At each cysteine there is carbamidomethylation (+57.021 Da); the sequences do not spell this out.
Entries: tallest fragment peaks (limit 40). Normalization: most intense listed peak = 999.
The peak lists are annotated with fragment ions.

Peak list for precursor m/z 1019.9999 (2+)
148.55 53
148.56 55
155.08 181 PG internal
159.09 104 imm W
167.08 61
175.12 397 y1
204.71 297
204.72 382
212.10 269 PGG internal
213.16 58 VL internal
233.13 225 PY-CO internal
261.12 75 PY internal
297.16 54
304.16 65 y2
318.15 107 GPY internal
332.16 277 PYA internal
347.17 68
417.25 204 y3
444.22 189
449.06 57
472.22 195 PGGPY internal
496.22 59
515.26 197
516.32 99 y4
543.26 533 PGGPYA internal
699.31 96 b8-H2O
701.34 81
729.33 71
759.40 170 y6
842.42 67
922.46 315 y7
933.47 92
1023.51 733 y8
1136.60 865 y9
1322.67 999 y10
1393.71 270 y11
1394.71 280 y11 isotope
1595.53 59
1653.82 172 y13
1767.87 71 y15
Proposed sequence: SSPGGPYAWLTYNEVLER
Confidence: firm
Mods: none
Formula: C93H135N23O29
Calculated mass: 2037.9796 Da
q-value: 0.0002
Precursor neutral mass: 2037.985 Da
Order not fixed by the main ion series: S1-P3, P6-Y7, N13-E14

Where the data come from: Peptides were generated by digestion with trypsin. Spectrometer: Q Exactive.